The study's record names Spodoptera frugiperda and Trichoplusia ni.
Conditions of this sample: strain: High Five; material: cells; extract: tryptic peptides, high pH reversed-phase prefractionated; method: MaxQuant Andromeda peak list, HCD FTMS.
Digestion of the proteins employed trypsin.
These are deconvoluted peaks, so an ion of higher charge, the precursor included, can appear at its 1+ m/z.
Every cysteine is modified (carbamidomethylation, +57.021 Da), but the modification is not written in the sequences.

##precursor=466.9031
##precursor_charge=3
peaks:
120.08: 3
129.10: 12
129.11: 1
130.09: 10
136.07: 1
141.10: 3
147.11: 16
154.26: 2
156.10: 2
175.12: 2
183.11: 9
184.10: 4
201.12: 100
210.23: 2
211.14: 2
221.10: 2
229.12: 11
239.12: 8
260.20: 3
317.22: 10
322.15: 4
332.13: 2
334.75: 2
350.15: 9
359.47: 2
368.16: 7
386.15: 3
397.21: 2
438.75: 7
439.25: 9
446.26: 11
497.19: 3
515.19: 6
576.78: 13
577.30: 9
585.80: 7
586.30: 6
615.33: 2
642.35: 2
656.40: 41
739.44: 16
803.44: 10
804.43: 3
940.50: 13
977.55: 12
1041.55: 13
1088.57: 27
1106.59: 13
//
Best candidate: DLETHM(ox)PLEGIK
Reliability: very high, 99%
Molecular formula: C60H99N15O21S
Monoisotopic mass: 1397.6861 Da
Error: +1.0 ppm
Share of listed intensity explained: 76%
Cleavages seen: 10 of 11
Source protein: Acyl-coenzyme A oxidase (LOC113496636, A0A7E5VTP0)
Residues: 225-236
Precursor neutral mass: 1397.687 Da
Order not fixed by the main ion series: P7-L8
Peak annotations: y1-H2O (129.10) | y1-NH3 (130.09) | y1 (147.11) | a2 (201.12) | PL internal (211.14) | TH-H2O internal (221.10) | b2 (229.12) | TH internal (239.12) | y2 (260.20) | y3 (317.22) | ETH-H2O internal (350.15) | ETH internal (368.16) | THM(ox) internal (386.15) | PLEG internal (397.21) | y4 (446.26) | y10-H2O++ (576.78) | y10++ (585.80) | y11++ (642.35) | y6 (656.40) | y7-CH4SO (739.44) | y7 (803.44) | y8 (940.50) | y9-CH4SO (977.55) | y9 (1041.55) | y10-CH4SO (1106.59)